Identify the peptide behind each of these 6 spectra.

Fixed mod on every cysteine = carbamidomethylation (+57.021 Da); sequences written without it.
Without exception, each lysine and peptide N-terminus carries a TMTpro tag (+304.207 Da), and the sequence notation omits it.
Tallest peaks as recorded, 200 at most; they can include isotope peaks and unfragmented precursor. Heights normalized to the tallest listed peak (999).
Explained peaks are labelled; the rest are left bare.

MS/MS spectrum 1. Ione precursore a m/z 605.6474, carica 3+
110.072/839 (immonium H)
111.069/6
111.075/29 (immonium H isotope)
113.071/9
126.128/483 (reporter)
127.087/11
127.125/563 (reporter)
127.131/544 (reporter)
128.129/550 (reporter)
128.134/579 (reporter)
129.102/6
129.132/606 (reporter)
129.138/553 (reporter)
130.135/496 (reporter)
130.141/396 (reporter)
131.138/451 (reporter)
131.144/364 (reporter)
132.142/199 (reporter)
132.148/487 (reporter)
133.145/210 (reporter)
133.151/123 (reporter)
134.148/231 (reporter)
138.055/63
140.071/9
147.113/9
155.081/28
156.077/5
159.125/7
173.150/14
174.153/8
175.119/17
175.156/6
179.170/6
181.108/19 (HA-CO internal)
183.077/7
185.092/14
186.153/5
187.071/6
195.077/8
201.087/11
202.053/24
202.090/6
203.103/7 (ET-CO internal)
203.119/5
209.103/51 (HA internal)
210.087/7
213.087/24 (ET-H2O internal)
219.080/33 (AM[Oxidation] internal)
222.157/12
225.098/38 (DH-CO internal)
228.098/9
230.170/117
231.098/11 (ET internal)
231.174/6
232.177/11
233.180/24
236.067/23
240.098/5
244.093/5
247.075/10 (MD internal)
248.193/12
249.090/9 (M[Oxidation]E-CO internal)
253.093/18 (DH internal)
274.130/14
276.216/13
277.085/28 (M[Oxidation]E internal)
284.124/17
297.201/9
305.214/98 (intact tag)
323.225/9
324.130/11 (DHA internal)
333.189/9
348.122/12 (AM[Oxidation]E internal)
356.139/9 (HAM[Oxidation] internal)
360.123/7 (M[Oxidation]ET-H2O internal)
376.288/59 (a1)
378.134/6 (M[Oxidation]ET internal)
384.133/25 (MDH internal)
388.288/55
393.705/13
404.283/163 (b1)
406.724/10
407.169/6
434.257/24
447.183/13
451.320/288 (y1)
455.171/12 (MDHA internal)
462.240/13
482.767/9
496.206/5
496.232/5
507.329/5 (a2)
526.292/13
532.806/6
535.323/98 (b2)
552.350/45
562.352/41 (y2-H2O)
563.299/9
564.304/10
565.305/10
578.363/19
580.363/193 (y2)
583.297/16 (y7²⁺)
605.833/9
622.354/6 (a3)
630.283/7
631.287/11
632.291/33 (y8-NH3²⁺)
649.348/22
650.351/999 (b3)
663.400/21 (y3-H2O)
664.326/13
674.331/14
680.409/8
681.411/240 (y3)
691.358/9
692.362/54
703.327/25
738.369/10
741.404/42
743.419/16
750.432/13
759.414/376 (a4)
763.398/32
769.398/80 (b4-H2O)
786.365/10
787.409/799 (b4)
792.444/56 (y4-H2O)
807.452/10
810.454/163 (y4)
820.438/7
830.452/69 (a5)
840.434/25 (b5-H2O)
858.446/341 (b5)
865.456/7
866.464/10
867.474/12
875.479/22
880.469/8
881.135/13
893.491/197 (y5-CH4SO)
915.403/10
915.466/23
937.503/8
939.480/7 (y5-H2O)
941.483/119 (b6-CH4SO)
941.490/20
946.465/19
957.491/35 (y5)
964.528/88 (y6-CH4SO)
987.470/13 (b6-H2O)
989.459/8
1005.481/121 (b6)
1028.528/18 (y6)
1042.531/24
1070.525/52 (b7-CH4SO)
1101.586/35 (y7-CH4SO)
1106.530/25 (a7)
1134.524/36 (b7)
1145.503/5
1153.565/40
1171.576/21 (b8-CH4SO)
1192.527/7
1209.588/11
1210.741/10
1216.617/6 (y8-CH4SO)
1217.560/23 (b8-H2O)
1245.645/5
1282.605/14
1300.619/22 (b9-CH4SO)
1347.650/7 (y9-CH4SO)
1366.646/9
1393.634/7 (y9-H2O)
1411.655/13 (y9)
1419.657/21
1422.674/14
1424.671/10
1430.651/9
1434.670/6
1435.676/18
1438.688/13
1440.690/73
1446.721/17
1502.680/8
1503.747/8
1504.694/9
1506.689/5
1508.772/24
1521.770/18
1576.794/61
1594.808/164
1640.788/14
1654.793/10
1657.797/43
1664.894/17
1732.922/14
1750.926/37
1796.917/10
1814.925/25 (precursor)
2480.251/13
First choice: VMDHAM[Oxidation]ETEK - 99%
Formula: C64[13C]14H129N15[15N]4O25S2
Calculated mass: 1813.9200 Da
Matched intensity: 86%
Backbone bonds with an ion: 9 of 9
Precursor neutral mass: 1813.920 Da
Residues the ladder does not order: none

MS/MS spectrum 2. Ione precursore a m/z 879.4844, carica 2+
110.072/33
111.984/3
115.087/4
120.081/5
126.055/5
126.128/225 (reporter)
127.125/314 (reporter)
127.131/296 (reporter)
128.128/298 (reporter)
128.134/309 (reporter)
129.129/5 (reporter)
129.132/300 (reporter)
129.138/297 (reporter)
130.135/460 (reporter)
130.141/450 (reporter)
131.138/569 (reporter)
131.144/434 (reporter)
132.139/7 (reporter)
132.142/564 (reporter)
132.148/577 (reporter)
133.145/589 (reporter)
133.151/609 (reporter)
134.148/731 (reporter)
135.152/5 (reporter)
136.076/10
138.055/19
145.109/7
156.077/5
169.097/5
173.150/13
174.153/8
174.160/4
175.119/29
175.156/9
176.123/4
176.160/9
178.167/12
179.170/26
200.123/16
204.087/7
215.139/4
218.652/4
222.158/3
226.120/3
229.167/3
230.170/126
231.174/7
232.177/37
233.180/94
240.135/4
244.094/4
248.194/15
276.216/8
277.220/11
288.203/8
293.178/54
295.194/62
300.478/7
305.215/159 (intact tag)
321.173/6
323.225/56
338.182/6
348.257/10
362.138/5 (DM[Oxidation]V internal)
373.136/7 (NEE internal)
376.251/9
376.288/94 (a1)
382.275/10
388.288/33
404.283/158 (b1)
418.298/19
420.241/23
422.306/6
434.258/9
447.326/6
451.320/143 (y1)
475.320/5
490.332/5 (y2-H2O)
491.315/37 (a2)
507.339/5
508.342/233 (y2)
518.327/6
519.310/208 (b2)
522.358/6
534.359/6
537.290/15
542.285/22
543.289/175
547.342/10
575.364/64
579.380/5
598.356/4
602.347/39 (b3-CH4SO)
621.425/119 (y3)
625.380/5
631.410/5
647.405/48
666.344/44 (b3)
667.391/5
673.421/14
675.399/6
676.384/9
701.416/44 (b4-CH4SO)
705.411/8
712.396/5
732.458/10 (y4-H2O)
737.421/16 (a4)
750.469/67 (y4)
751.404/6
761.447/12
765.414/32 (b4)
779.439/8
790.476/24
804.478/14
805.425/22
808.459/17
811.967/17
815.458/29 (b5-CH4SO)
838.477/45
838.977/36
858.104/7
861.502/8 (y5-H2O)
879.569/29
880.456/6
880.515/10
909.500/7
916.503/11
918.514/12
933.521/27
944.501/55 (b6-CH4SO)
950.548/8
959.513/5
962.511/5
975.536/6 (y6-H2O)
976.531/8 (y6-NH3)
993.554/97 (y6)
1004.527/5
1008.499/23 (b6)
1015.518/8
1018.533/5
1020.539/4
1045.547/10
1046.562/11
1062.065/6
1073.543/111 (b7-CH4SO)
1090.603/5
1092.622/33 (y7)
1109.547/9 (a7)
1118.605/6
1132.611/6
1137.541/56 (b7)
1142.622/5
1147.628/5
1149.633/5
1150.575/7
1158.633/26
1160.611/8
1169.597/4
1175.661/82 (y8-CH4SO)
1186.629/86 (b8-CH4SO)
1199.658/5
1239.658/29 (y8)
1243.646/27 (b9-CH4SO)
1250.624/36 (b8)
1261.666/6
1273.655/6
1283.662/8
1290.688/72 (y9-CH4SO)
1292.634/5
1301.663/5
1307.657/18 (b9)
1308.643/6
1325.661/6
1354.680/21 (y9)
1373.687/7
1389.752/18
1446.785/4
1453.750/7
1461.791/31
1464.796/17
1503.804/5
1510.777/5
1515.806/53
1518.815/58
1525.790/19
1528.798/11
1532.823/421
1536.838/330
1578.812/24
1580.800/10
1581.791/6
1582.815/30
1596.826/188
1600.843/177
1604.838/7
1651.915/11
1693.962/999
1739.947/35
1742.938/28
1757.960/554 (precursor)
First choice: VDM[Oxidation]VNEEIGK - 99%
Formula: C63[13C]14H130N14[15N]4O25S
Calculated mass: 1756.9526 Da
Matched intensity: 69%
Backbone bonds with an ion: 8 of 9
Precursor neutral mass: 1756.954 Da
Residues the ladder does not order: N5-E6

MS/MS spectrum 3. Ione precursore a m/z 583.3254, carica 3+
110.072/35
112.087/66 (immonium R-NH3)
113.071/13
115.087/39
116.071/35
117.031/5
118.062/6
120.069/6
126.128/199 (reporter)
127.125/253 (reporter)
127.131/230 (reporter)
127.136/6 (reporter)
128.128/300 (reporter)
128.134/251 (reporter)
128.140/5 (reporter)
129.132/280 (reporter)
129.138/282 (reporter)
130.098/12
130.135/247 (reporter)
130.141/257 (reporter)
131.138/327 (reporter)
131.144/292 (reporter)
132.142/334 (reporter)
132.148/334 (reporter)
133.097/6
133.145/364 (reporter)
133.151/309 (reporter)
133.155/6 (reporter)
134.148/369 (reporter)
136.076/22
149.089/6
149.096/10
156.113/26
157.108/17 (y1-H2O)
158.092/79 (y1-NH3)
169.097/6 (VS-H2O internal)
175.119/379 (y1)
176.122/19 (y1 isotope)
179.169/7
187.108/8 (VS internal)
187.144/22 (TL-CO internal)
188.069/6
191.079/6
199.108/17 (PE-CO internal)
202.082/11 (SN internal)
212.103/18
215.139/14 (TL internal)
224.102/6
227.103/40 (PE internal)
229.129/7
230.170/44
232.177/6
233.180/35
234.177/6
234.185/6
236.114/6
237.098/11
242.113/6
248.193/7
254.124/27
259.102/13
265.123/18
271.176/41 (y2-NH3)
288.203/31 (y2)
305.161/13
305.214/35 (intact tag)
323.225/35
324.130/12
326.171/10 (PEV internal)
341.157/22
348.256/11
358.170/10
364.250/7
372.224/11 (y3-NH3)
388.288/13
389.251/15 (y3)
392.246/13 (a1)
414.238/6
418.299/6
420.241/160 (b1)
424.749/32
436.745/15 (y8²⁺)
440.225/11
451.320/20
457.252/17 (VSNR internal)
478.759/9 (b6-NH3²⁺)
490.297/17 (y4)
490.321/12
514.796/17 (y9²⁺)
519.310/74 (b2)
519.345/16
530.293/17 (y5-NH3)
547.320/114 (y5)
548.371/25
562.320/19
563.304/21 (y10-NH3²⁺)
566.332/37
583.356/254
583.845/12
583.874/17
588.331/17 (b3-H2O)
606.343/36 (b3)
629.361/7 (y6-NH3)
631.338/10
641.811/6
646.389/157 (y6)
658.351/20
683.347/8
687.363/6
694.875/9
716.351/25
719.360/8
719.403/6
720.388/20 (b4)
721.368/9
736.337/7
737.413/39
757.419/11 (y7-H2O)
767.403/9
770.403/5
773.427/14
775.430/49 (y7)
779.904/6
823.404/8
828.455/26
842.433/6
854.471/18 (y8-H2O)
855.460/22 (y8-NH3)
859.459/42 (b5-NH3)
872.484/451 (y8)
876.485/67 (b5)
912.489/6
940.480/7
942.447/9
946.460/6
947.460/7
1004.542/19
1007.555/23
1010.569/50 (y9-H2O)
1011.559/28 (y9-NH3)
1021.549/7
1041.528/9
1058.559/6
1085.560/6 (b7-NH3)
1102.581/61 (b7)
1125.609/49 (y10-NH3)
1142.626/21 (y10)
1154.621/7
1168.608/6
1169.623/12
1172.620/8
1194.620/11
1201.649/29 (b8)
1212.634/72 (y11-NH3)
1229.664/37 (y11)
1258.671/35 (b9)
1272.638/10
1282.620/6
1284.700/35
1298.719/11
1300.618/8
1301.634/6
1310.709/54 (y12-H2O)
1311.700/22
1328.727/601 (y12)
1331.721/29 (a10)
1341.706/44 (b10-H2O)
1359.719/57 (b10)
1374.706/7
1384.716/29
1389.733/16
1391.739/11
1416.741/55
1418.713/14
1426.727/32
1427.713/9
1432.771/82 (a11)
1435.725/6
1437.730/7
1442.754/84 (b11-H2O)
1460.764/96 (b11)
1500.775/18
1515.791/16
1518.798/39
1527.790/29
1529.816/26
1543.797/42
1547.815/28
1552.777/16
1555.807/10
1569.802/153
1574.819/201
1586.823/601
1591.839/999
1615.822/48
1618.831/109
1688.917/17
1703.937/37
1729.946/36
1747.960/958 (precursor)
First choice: DVSNRPEVGTTLR - 99%
Formula: C67[13C]7H127N21[15N]2O25
Calculated mass: 1746.9549 Da
Matched intensity: 69%
Backbone bonds with an ion: 12 of 12
Precursor neutral mass: 1746.954 Da
Residues the ladder does not order: none

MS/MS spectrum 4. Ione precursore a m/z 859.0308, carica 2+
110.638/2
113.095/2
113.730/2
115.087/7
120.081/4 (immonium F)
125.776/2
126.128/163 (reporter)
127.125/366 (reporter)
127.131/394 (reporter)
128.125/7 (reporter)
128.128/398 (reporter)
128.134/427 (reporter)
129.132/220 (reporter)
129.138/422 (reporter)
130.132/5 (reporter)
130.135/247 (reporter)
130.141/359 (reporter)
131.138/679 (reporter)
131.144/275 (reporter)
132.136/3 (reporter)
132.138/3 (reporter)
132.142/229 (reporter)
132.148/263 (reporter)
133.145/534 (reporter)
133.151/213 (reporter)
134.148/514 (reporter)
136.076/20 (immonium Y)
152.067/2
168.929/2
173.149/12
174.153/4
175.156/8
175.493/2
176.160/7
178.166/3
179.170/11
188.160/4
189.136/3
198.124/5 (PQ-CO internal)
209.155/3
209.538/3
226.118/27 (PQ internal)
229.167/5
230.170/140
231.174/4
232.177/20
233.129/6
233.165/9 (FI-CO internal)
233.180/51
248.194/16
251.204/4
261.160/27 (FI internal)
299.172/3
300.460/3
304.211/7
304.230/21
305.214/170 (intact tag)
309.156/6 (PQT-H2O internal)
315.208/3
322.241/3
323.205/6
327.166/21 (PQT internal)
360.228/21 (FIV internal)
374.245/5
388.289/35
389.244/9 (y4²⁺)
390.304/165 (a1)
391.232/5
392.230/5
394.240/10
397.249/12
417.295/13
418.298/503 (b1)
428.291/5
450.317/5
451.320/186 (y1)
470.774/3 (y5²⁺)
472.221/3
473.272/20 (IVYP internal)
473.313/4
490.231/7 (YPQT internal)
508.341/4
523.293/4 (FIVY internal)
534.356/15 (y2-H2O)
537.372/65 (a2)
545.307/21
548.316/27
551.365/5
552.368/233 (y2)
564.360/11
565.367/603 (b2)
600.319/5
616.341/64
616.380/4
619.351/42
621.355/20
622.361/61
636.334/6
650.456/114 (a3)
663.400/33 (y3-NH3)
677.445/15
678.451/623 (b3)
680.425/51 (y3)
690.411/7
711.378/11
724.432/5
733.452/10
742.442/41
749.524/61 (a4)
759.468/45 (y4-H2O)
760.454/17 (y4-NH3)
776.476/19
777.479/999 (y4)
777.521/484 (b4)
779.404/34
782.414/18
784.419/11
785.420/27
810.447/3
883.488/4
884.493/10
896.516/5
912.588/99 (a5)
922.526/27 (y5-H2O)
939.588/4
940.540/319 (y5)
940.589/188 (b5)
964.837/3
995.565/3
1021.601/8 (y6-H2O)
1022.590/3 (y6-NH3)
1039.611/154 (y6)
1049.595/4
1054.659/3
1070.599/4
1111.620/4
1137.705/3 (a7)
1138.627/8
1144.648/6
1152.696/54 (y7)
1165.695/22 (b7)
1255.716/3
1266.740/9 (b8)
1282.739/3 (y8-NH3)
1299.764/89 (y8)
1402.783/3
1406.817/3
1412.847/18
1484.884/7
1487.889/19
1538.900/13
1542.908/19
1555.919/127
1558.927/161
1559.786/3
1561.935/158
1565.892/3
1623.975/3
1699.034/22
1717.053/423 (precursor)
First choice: LFIVYPQTK - 99%
Formula: C71[13C]14H135N13[15N]4O19
Calculated mass: 1716.0471 Da
Matched intensity: 88%
Backbone bonds with an ion: 8 of 8
Precursor neutral mass: 1716.047 Da
Residues the ladder does not order: none

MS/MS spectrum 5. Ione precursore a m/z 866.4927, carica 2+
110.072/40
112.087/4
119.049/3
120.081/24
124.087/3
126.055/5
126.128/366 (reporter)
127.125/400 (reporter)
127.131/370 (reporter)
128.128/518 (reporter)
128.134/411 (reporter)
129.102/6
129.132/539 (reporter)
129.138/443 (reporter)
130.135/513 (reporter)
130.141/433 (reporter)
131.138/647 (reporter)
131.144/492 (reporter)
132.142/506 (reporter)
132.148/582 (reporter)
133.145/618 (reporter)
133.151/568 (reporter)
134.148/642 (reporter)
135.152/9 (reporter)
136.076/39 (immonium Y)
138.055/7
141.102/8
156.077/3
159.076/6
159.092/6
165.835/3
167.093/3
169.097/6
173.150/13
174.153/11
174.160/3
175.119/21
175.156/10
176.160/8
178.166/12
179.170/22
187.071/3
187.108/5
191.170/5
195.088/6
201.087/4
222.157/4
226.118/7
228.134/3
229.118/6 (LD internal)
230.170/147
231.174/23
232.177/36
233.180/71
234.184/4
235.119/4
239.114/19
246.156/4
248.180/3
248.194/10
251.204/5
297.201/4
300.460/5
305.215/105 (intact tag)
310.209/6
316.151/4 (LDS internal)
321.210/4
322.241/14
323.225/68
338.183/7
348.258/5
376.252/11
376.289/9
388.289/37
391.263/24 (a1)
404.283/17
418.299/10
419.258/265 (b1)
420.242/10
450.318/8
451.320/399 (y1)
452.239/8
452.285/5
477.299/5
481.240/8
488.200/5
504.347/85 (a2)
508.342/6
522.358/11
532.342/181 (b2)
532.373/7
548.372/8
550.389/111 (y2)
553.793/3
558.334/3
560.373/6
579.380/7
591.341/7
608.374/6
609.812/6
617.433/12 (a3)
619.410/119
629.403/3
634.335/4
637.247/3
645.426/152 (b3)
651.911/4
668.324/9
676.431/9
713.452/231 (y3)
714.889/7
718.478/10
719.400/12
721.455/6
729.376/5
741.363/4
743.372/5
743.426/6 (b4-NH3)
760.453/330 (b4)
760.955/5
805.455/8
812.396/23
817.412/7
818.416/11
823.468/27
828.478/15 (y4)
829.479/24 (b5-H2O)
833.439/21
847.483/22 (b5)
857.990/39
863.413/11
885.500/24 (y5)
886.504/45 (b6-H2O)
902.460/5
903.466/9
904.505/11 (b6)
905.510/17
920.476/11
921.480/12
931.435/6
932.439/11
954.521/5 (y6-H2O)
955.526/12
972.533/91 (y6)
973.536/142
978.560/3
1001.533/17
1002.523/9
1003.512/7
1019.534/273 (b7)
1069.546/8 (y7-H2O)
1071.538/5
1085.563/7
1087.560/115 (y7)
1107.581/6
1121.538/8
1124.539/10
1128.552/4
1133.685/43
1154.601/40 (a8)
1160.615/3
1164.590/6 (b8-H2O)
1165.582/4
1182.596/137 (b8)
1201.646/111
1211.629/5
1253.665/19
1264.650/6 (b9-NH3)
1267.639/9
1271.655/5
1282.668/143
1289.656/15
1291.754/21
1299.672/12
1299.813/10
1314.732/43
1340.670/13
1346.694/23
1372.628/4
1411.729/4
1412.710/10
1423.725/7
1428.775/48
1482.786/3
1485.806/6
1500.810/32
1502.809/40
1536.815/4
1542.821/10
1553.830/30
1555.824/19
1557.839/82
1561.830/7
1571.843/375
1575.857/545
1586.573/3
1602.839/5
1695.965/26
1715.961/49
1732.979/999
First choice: NILDSGDYVK - 99%
Formula: C65[13C]14H128N14[15N]4O24
Calculated mass: 1730.9700 Da
Matched intensity: 71%
Backbone bonds with an ion: 9 of 9
Precursor neutral mass: 1730.971 Da
Residues the ladder does not order: none

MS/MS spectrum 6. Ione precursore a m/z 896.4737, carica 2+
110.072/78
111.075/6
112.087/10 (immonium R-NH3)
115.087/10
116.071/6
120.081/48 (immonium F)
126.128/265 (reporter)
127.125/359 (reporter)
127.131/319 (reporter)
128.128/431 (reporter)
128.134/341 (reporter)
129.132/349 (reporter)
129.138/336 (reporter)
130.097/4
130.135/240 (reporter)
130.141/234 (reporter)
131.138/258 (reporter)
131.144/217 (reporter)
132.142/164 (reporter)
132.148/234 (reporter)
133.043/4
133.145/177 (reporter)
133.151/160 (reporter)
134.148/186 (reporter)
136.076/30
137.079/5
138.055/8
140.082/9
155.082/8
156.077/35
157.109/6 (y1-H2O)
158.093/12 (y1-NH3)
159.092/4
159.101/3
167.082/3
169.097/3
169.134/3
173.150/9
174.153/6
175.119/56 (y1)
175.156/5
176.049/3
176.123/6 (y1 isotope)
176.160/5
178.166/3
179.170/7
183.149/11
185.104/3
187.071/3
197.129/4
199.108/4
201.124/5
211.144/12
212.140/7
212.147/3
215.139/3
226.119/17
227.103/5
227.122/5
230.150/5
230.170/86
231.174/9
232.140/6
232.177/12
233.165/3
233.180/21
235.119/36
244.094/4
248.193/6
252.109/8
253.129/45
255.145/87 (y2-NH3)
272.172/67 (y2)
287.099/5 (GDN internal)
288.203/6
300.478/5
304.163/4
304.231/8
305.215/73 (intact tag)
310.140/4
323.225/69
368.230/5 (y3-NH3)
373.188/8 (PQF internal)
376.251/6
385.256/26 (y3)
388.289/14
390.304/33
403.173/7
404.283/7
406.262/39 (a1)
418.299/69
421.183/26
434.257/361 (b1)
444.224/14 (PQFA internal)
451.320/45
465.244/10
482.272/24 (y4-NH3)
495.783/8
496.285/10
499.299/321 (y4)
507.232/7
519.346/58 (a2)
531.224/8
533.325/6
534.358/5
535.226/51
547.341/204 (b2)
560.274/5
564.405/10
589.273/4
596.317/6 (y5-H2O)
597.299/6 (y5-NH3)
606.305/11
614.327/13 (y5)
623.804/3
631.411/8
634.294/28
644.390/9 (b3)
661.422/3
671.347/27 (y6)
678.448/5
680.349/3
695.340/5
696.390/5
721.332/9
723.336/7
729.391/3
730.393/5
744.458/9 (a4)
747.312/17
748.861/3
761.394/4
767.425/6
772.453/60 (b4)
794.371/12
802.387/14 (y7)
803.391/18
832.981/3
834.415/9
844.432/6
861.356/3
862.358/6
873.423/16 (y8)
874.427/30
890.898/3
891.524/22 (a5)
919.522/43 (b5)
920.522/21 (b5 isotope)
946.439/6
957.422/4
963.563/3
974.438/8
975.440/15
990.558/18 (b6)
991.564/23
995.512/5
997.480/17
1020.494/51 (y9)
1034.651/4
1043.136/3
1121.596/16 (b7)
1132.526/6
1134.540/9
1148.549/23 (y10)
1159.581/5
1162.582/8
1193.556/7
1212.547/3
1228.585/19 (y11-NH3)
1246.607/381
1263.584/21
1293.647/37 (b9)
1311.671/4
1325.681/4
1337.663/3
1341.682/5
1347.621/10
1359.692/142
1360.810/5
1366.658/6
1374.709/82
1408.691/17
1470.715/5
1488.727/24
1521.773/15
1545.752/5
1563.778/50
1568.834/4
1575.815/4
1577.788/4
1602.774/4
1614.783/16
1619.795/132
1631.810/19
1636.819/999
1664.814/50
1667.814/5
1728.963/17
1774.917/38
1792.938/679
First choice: ELPQFAMGDNLPR - 99%
Formula: C73[13C]7H127N19[15N]2O23S
Calculated mass: 1790.9310 Da
Matched intensity: 60%
Backbone bonds with an ion: 12 of 12
Precursor neutral mass: 1790.933 Da
Residues the ladder does not order: none

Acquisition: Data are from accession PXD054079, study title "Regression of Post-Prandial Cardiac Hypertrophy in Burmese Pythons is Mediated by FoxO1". Sample source (organism): Python bivittatus. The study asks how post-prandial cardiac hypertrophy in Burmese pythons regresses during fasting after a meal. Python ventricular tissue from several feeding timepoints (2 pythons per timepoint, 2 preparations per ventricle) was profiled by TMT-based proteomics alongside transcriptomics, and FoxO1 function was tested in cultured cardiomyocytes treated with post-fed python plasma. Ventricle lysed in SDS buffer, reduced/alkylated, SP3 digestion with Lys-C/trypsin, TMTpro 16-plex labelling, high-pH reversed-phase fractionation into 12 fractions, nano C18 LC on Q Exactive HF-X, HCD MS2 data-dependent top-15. Digestion: trypsin. Data acquired on Q Exactive HF-X. Fragments with a clear isotope pattern were recalculated as singly charged ions.